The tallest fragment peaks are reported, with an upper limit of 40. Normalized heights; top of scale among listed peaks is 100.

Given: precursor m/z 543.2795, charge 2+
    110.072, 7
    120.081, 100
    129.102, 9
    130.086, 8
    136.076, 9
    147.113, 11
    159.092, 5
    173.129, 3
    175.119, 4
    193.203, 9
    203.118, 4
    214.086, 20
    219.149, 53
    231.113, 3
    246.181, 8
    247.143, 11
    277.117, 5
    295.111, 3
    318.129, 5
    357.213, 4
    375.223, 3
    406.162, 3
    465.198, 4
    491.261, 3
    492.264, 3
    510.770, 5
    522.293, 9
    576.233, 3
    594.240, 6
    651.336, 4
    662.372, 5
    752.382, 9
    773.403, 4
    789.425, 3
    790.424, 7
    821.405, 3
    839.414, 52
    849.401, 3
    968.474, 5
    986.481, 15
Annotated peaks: {"y1 +K": 147.113, "y2 +V": 246.181, "y3 +E": 375.223, "y4 +F": 522.293, "y5 +E": 651.336, "y6 +T": 752.382, "y7 +S": 839.414, "y8 +F": 986.481, "b2 +VF": 247.143, "y1-H2O": 129.102, "y1-NH3": 130.086, "y3-H2O": 357.213, "y7-H2O": 821.405, "y8-H2O": 968.474, "a2": 219.149, "internal EF": 277.117, "internal STE": 318.129, "internal EFE": 406.162, "internal FSTE": 465.198, "imm(F)": 120.081}
Putative peptide: VFSTEFEVK
P(correct): 0.99
Runners-up: none close
Modified residues: none | Chemical formula: C51H76N10O16 | Theoretical neutral mass: 1084.5441 Da | Matched intensity: 75% | Cleavages seen: 8 of 8 | Protein: Complement C3 (C3, P01024) | Order not fixed by the main ion series: none

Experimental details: Organism(s): Homo sapiens. The sample: extract: depleted plasma, basic reversed-phase peptide fraction; fraction: 1. The data were collected using HCD fragmentation.